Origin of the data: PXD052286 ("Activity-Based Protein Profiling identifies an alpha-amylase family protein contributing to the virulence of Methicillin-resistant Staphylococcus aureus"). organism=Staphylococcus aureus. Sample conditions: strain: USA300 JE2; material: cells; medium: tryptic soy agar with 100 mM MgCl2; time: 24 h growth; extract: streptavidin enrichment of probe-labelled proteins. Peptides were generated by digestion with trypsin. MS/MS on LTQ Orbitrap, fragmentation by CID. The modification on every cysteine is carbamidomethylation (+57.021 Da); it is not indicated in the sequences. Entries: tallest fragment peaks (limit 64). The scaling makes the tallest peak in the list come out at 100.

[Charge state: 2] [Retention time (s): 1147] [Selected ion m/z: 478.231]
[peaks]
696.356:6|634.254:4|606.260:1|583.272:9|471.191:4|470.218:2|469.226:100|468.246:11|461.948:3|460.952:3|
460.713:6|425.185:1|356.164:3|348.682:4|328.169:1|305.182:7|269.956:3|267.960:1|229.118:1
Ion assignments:
- y3, 305.182
- y4, 468.246
- y5, 583.272
- y6, 696.356
- y6^2, 348.682
- b3-17, 356.164
- b4-17, 471.191
- b5-17, 634.254
- precursor-18^2, 469.226
- int LD, 229.118
Suggested sequence: QMLDYGTK - 99%
PTMs: none | Molecular formula: C41H66N10O14S | Theoretical neutral mass: 954.4481 Da | Backbone bonds with an ion: 4 of 7 | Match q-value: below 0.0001 | Source protein: Succinate--CoA ligase [ADP-forming] subunit alpha (sucD, P66866) | Residues: 27-34 | Species: Staphylococcus aureus